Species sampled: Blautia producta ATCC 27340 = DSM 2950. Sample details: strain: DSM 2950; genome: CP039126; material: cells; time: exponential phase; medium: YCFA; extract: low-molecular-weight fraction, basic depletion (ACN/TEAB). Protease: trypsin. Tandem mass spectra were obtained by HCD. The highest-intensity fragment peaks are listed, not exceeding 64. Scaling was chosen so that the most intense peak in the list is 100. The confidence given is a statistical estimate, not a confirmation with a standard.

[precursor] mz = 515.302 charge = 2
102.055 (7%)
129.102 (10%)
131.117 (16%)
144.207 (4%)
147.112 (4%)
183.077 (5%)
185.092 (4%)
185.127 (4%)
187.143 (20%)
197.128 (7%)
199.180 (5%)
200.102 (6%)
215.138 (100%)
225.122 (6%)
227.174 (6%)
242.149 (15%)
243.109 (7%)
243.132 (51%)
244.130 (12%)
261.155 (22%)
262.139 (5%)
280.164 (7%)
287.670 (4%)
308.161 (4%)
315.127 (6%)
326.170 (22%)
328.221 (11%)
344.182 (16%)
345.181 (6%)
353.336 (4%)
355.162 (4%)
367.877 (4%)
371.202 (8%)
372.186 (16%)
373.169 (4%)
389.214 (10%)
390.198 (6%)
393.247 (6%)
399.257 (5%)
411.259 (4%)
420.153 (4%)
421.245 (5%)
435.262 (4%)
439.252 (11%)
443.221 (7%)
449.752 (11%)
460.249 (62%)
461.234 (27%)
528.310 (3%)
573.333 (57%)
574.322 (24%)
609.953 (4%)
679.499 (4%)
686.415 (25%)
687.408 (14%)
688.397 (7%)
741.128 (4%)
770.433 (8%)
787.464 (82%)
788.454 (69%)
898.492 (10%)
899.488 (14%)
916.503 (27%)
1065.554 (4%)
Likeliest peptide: IQ(deam)TLIAQNK
Estimated probability: 0.80
Peaks accounted for:
129.102 y1-H2O
147.112 y1
185.127 int IA
199.180 int LI-CO
200.102 int AQ
215.138 a2
225.122 b2-H2O
227.174 int LI
243.109 int QN
243.132 b2
244.130 y2-NH3
261.155 y2
326.170 b3-H2O
328.221 int TLI
344.182 b3
371.202 y3-H2O
372.186 y3-NH3
389.214 y3
399.257 int TLIA
439.252 b4-H2O
443.221 y4-NH3
449.752 y8-H2O^2
460.249 y4
573.333 y5
686.415 y6
770.433 y7-NH3
787.464 y7
898.492 y8-H2O
899.488 y8-NH3
916.503 y8